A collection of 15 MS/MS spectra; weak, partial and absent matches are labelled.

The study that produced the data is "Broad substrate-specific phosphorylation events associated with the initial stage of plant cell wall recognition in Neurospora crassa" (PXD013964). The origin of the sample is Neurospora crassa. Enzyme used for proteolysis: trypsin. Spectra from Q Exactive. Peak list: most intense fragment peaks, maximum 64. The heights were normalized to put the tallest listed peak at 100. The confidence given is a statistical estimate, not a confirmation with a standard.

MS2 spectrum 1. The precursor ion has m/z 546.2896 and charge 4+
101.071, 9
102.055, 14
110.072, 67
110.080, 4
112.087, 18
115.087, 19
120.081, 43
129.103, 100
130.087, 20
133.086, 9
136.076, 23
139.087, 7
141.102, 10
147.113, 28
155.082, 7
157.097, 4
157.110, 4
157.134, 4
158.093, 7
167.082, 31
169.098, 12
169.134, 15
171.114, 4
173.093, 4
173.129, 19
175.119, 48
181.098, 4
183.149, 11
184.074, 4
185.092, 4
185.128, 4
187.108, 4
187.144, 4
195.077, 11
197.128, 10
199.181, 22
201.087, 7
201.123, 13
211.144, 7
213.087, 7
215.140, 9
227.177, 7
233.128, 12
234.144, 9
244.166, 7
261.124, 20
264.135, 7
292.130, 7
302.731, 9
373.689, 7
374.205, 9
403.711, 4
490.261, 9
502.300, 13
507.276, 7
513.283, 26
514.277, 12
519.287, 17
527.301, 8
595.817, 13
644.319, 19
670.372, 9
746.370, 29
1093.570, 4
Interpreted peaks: y1 +K at 147.113, y2 +S at 234.144, y7 at 746.370, y7²⁺ at 373.689, y10 +PLH at 1093.570, y11²⁺ +P at 595.817, b2 +LL at 227.177, y1-H2O at 129.103, y1-NH3 at 130.087, b3-H2O²⁺ at 169.134, a2 at 199.181, Imm-Q at 101.071, Imm-E at 102.055, Imm-H at 110.072, Imm-Y at 136.076
Best candidate: LLKPYLPS[Phospho]PPLHPSEQASK
P(correct): 50%
Close rivals: LLKPY[Phospho]LPSPPLHPSEQASK, 40%
Same sequence; the site is what is uncertain.
Organism: Neurospora crassa
Observed mass: 2181.129 Da

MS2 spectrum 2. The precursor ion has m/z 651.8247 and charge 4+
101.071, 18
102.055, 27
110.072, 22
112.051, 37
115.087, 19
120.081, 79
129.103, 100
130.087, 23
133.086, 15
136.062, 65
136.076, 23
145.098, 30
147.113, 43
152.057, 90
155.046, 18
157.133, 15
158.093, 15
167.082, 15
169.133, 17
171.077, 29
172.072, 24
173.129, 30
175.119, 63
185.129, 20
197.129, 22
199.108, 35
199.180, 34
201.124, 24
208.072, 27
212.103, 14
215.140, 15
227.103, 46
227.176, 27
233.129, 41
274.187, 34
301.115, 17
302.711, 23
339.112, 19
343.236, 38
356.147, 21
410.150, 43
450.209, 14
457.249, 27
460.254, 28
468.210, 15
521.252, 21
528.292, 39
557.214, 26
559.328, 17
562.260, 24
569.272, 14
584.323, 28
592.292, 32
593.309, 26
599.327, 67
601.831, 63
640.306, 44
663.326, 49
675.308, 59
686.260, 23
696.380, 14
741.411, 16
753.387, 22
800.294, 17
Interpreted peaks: y1 +K at 147.113, y3 +PV at 343.236, b2 +GN at 172.072, b3 +E at 301.115, y1-H2O at 129.103, y1-NH3 at 130.087, y9-NH3²⁺ at 457.249, y12-H3PO4²⁺ at 584.323, b2-NH3 at 155.046, b5-NH3 at 468.210, Imm-E at 102.055
Best candidate: GNELAIVPEESSIAS[Phospho]PSSVDAKPVK
P(correct): 45%
Close rivals: GNELAIVPEESSIASPS[Phospho]SVDAKPVK, 5%
Same sequence; the site is what is uncertain.
Observed mass: 2603.270 Da

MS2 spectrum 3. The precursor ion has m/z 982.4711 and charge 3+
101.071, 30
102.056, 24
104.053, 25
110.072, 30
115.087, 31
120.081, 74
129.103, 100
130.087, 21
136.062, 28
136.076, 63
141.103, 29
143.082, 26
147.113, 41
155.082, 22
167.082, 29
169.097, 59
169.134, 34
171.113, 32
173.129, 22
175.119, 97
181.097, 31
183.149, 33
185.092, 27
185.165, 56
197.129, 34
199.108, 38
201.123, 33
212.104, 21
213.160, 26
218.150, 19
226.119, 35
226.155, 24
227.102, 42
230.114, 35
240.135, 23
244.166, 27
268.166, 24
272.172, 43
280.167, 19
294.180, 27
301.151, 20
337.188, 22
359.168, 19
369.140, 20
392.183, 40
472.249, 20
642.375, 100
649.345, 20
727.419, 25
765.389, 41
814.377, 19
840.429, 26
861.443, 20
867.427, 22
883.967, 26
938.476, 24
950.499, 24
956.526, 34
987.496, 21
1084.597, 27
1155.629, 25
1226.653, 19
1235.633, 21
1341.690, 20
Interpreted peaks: y1 +K at 147.113, y2 +F at 294.180, y8 at 867.427, y9 +A at 938.476, y12 +PTV at 1235.633, b3 +SDR at 359.168, b4 +I at 472.249, b8 at 840.429, b9 +F at 987.496, b15²⁺ at 765.389, y1-H2O at 129.103, y1-NH3 at 130.087, y3-NH3 at 392.183, Imm-Q at 101.071, Imm-F at 120.081
Best candidate: SDRIPGVDFSTSPVAT[Phospho]PTVATGAQTDFK
P(correct): 35%
Close rivals: SDRIPGVDFSTS[Phospho]PVATPTVATGAQTDFK, 35%; SDRIPGVDFS[Phospho]TSPVATPTVATGAQTDFK, 10%; SDRIPGVDFST[Phospho]SPVATPTVATGAQTDFK, 5%
Same sequence; the site is what is uncertain.
Organism: Neurospora crassa
Observed mass: 2944.391 Da

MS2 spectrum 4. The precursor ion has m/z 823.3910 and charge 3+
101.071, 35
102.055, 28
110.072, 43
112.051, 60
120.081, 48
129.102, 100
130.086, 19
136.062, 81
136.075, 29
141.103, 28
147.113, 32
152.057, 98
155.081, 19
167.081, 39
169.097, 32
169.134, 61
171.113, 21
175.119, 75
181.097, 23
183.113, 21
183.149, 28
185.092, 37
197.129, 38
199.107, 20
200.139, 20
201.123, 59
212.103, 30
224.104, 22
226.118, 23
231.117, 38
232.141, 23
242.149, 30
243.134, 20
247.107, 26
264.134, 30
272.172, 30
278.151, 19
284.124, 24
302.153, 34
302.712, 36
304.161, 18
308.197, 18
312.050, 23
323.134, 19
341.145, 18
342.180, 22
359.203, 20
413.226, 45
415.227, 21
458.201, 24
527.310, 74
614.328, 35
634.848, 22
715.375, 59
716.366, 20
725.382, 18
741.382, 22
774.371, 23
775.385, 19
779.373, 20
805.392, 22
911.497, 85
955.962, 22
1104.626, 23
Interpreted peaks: y1 +R at 175.119, y3 +PS at 359.203, y6 +SPA at 614.328, y7 +T at 715.375, y9 +PV at 911.497, y3-NH3 at 342.180, a1 at 101.071, a2 at 264.134, Imm-H at 110.072, Imm-F at 120.081, Imm-Y at 136.075
Best candidate: QYTT[Phospho]PPHTFTTTTPVTSPAPSR
P(correct): 30%
Close rivals: QY[Phospho]TTPPHTFTTTTPVTSPAPSR, 10%
Same sequence; the site is what is uncertain.
Observed mass: 2467.151 Da

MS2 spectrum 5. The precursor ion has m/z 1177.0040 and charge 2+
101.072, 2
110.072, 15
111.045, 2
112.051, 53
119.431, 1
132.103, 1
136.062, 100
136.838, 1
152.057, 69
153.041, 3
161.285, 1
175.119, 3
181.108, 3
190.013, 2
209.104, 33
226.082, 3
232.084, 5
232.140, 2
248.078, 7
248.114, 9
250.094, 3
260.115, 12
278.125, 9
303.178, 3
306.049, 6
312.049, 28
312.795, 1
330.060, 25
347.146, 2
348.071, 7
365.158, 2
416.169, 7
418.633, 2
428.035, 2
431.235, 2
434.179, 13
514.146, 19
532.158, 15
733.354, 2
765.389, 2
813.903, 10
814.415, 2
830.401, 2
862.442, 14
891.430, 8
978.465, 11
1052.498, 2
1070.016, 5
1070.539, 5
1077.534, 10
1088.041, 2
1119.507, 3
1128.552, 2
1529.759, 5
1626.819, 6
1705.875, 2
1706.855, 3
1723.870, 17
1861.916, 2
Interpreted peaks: y1 +R at 175.119, y2 +G at 232.140, y3 +A at 303.178, y4 +Q at 431.235, y7 +SQS at 733.354, y9 +GT at 891.430, y10 +S at 978.465, y11 +V at 1077.534, y15 at 1529.759, y15²⁺ at 765.389, y16 +P at 1626.819, y16²⁺ at 813.903, y17 +P at 1723.870, y17²⁺ at 862.442, b2 +HA at 209.104, y17-H2O at 1705.875, y17-NH3 at 1706.855, b3-H3PO4 at 278.125, b4-H3PO4 at 365.158, b5-H3PO4 at 532.158, a2 at 181.108, Imm-Q at 101.072, Imm-H at 110.072
Best candidate: HAS[Phospho]SS[Phospho]PPPQQVVSGTSQSQAGR
P(correct): 80%
Close rivals: HASS[Phospho]S[Phospho]PPPQQVVSGTSQSQAGR, 20%
Same sequence; the site is what is uncertain.
Organism: Neurospora crassa
Observed mass: 2351.993 Da

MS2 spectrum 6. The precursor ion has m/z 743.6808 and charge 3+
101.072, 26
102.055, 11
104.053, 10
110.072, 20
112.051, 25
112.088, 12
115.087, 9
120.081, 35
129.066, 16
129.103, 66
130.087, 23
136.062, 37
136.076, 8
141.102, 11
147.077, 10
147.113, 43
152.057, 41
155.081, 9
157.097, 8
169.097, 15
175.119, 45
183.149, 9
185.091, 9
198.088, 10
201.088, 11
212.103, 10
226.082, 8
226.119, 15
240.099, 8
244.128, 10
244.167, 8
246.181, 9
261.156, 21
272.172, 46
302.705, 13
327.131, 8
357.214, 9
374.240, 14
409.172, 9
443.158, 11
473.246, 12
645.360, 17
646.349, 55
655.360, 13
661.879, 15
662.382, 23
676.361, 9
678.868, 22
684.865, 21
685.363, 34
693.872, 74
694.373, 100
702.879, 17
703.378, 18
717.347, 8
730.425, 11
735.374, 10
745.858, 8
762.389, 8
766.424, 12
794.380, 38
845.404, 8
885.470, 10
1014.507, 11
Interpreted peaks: y1 +K at 147.113, y3 +NL at 374.240, y6 +MET at 735.374, y1-H2O at 129.103, y1-NH3 at 130.087, y3-NH3 at 357.214, y6-H2O at 717.347, Imm-Q at 101.072, Imm-E at 102.055, Imm-M at 104.053, Imm-R-NH3 at 112.088
Best candidate: S[Phospho]SSQEELRQQQLMETNLK
P(correct): 25%
Close rivals: SS[Phospho]SQEELRQQQLMETNLK, 15%; SSS[Phospho]QEELRQQQLMETNLK, 15%
Same sequence; the site is what is uncertain.
Observed mass: 2228.021 Da

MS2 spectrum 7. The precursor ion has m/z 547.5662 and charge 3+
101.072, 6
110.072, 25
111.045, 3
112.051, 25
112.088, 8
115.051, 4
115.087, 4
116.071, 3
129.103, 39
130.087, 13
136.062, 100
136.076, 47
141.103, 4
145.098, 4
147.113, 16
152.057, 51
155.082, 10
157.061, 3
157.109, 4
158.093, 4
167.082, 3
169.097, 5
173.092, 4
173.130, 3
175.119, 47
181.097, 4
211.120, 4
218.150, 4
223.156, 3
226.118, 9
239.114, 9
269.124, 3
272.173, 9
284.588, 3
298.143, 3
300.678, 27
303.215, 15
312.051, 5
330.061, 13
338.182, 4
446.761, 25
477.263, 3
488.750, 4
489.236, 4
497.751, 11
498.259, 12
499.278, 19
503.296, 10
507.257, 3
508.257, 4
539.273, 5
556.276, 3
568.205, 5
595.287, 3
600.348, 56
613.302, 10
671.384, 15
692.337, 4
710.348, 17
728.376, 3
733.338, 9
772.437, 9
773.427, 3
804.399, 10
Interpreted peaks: y1 +R at 175.119, y2 +K at 303.215, y4 +AE at 503.296, y5 +P at 600.348, y5²⁺ at 300.678, y6 +A at 671.384, y7 +T at 772.437, b2 +GG at 115.051, y1-H2O at 157.109, y1-NH3 at 158.093, int PAE at 298.143, Imm-R-NH3 at 112.088
Best candidate: GGSS[Phospho]DAENATAPAEKR
P(correct): 50%
Close rivals: GGS[Phospho]SDAENATAPAEKR, 40%
Same sequence; the site is what is uncertain.
Organism: Neurospora crassa
Observed mass: 1639.677 Da

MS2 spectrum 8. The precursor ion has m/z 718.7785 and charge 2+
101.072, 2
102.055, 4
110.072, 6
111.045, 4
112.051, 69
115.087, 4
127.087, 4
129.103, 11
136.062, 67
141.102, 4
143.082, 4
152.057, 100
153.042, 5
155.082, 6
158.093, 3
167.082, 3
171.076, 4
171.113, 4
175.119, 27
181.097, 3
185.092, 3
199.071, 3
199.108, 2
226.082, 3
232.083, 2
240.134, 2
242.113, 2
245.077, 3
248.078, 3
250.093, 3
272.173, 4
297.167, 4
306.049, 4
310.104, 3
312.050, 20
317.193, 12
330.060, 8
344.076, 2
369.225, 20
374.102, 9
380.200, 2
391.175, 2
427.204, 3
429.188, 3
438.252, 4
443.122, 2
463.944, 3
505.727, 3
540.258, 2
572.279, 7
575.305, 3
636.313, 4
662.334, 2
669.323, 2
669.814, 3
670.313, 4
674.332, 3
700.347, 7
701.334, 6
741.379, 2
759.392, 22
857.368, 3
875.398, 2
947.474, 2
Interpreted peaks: y1 +R at 175.119, y2 +P at 272.173, y3 +P at 369.225, y7 at 857.368, y7²⁺ at 429.188, b2 +ED at 245.077, y1-NH3 at 158.093, y5-H3PO4 at 575.305, y6-H3PO4 at 662.334, y7-H3PO4 at 759.392, y7-H3PO4²⁺ at 380.200, y9-H3PO4 at 947.474, b3-H2O at 374.102, a1 at 102.055, Imm-H at 110.072
Best candidate: EDM[Oxidation]STPSHS[Phospho]PPR
P(correct): 95%
Close rivals: nothing close
Mass error: -1.0 ppm
Organism: Neurospora crassa
Observed mass: 1435.542 Da

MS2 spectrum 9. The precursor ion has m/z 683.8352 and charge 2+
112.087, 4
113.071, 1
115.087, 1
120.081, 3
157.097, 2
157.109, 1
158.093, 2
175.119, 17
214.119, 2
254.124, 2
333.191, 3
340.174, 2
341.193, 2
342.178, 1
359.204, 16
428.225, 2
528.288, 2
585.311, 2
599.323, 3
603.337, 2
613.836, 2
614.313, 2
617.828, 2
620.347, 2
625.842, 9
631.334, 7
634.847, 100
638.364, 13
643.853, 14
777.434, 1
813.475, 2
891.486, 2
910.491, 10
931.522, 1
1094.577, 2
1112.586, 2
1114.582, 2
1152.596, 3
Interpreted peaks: y1 +R at 175.119, y3 +PS at 359.204, b2 +VG at 157.097, b3 +G at 214.119, b6 +FNR at 631.334, y1-H2O at 157.109, y1-NH3 at 158.093, y3-H2O at 341.193, y3-NH3 at 342.178, y4-H3PO4 at 428.225, y6-H3PO4 at 638.364, y9-H3PO4²⁺ at 528.288, y11-H3PO4²⁺ at 585.311, b9-H3PO4 at 910.491, b11-H3PO4 at 1094.577, a6 at 603.337, precursor-H3PO4²⁺ at 634.847, Imm-R-NH3 at 112.087, Imm-F at 120.081
Best candidate: VGGFNRPLS[Phospho]PSR
P(correct): 99%
Close rivals: nothing close
Mass error: +0.3 ppm
Organism: Neurospora crassa
Observed mass: 1365.656 Da

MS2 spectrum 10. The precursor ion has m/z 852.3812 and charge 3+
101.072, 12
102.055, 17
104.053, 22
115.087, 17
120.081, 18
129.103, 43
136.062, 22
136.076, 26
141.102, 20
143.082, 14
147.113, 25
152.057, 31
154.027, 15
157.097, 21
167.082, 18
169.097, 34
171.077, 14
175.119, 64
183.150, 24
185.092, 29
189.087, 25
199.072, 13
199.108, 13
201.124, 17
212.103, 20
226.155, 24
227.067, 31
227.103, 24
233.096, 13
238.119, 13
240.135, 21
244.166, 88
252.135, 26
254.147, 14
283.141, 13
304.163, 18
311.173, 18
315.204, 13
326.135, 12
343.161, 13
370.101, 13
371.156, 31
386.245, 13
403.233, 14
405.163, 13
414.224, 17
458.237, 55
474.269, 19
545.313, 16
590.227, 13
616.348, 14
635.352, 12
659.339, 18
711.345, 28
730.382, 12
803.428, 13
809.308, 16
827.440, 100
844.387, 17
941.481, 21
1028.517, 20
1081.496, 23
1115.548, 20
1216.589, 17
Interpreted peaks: y1 +R at 175.119, y2 +E at 304.163, y4 +PG at 458.237, y7 +PSS[Phospho] at 809.308, y7²⁺ at 405.163, b2 +ST at 189.087, y7-H3PO4 at 711.345, y11-H3PO4 at 1081.496, b2-H2O at 171.077, int PSGE at 371.156, Imm-E at 102.055, Imm-Y at 136.076
Best candidate: STTNSPSLYGASPLPSGEPSS[Phospho]PGER
P(correct): 75%
Close rivals: STTNSPSLYGASPLPSGEPS[Phospho]SPGER, 15%
Same sequence; the site is what is uncertain.
Organism: Neurospora crassa
Observed mass: 2554.122 Da

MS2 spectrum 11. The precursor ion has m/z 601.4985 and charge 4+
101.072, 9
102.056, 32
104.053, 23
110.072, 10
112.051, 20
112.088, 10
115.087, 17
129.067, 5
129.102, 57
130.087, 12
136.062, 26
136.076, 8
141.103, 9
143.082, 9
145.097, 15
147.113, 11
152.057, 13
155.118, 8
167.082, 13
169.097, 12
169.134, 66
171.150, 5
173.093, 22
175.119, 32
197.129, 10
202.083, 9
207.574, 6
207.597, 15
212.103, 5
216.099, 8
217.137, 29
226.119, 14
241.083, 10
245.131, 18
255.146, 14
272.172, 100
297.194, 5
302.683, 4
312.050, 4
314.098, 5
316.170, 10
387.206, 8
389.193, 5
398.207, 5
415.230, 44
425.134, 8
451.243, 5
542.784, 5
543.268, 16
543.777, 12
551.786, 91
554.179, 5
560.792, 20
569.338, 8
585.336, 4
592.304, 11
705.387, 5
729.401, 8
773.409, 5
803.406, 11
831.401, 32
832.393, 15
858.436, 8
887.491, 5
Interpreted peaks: y1 +K at 147.113, y4 +PNG at 415.230, y8 at 858.436, b2 +LM at 245.131, b3 +A at 316.170, b4 +A at 387.206, y1-H2O at 129.102, y1-NH3 at 130.087, y4-NH3 at 398.207, a2 at 217.137, Imm-Q at 101.072, Imm-E at 102.056, Imm-M at 104.053
Best candidate: LMAATQEES[Phospho]DEEMEDAKPNGK
P(correct): 65%
Close rivals: LMAAT[Phospho]QEESDEEMEDAKPNGK, 25%
Same sequence; the site is what is uncertain.
Organism: Neurospora crassa
Observed mass: 2401.965 Da

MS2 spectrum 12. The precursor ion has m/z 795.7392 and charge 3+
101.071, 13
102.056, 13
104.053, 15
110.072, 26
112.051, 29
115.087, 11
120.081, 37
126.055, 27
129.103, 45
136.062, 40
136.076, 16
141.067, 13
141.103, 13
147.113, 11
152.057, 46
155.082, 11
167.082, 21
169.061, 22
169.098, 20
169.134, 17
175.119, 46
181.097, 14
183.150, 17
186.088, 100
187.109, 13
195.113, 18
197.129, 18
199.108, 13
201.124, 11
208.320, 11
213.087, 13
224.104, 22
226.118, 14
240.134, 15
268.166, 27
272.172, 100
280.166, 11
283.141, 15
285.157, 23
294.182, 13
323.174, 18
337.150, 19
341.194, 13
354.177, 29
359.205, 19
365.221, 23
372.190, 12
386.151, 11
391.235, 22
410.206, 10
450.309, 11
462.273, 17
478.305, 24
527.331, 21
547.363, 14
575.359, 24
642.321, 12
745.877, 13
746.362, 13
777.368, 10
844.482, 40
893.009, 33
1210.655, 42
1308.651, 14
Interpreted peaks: y1 +R at 175.119, y2 +P at 272.172, y12 at 1308.651, b2 +AN at 186.088, b3 +V at 285.157, b4 +S at 372.190, y3-H3PO4 at 341.194, y12-H3PO4 at 1210.655, y17-H3PO4²⁺ at 844.482, y18-H3PO4²⁺ at 893.009, b2-NH3 at 169.061, b4-H2O at 354.177, b8-NH3 at 777.368, int PVA at 268.166, int PPV at 294.182, int PPVA at 365.221, int PPPV at 391.235, int PPPVA at 462.273, int PPVAL at 478.305, int PPPVAL at 575.359, Imm-Q at 101.071, Imm-M at 104.053
Best candidate: ANVSMPPPVALPQASSSLAKS[Phospho]PR
P(correct): 25%
Close rivals: ANVSMPPPVALPQAS[Phospho]SSLAKSPR, 25%; ANVSMPPPVALPQASS[Phospho]SLAKSPR, 20%; ANVSMPPPVALPQASSS[Phospho]LAKSPR, 15%
Same sequence; the site is what is uncertain.
Organism: Neurospora crassa
Observed mass: 2384.196 Da

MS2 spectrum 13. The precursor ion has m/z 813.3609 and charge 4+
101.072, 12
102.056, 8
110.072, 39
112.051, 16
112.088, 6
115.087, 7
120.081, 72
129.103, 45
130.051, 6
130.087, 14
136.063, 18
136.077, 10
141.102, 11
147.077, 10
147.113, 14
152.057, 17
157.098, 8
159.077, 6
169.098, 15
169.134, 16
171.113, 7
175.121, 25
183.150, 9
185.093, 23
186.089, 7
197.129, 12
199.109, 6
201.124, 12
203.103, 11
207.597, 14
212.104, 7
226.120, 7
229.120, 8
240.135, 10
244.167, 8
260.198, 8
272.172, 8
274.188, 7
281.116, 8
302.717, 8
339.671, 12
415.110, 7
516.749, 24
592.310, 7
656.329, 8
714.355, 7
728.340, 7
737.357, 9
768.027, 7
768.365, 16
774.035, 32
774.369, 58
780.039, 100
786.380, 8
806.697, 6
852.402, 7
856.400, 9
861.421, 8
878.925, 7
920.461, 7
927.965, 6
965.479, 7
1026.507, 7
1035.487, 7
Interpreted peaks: y1 +R at 175.121, y2 +V at 274.188, y7 at 856.400, y18²⁺ at 1035.487, b2 +TT at 203.103, b2-H2O at 185.093, Imm-Q at 101.072, Imm-E at 102.056, Imm-H at 110.072, Imm-R-NH3 at 112.088, Imm-F at 120.081
Best candidate: TTANPS[Phospho]SDDIVFSDSKGQHDVLHNSDEVR
P(correct): 20%
Close rivals: TTANPSS[Phospho]DDIVFSDSKGQHDVLHNSDEVR, 15%; T[Phospho]TANPSSDDIVFSDSKGQHDVLHNSDEVR, 10%; TT[Phospho]ANPSSDDIVFSDSKGQHDVLHNSDEVR, 10%
Same sequence; the site is what is uncertain.
Observed mass: 3249.414 Da

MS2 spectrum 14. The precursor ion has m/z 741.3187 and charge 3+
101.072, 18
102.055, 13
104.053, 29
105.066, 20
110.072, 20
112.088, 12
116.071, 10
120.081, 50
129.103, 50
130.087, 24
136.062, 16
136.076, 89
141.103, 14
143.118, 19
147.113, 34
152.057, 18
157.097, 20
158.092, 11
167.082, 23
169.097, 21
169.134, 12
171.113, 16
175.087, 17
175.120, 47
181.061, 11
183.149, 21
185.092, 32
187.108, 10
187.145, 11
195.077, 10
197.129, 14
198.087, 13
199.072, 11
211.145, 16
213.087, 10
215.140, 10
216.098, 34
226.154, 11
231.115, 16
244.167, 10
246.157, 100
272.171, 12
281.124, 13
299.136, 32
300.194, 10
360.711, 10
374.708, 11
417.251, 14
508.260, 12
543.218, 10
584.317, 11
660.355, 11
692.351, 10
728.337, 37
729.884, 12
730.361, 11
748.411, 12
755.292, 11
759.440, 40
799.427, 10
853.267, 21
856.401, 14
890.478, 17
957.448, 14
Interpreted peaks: y1 +K at 147.113, y8 at 759.440, y9 +M at 890.478, y1-H2O at 129.103, y1-NH3 at 130.087, b5-H3PO4 at 543.218, b7-H2O at 853.267, int PSN-H2O at 281.124, int PSN at 299.136, Imm-E at 102.055, Imm-M at 104.053, Imm-R-NH3 at 112.088, Imm-Y at 136.076
Best candidate: S[Phospho]RDSDETPSNYMGGINSALK
P(correct): 30%
Close rivals: SRDS[Phospho]DETPSNYMGGINSALK, 15%; SRDSDET[Phospho]PSNYMGGINSALK, 10%
Same sequence; the site is what is uncertain.
Observed mass: 2220.934 Da

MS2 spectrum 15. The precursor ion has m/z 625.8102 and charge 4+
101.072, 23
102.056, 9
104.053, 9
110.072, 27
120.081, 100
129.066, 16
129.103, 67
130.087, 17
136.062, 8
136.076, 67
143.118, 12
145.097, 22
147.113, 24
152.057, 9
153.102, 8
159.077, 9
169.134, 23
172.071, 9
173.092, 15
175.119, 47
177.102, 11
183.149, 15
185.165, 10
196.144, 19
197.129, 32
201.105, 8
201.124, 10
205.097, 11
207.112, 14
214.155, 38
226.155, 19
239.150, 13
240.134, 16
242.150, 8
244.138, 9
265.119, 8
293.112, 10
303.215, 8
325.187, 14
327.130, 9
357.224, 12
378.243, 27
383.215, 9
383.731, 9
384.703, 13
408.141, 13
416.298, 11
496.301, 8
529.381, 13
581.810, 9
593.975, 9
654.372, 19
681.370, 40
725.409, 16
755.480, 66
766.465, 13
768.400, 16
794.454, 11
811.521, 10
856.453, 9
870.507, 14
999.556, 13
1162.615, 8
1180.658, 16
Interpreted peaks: y1 +R at 175.119, y2 +K at 303.215, y3 +I at 416.298, y4 +I at 529.381, y6 +PE at 755.480, y6²⁺ at 378.243, y7 +D at 870.507, y8 +E at 999.556, y9 +Y at 1162.615, y9²⁺ at 581.810, b2 +SR at 244.138, b3 +L at 357.224, b7-H3PO4 at 681.370, b8-H3PO4 at 794.454, int YED at 408.141, Imm-E at 102.056, Imm-F at 120.081, Imm-Y at 136.076
Best candidate: SRLPS[Phospho]TGINGFGAYEDPEIIKR
P(correct): 65%
Close rivals: SRLPST[Phospho]GINGFGAYEDPEIIKR, 30%
Same sequence; the site is what is uncertain.
Organism: Neurospora crassa
Observed mass: 2499.212 Da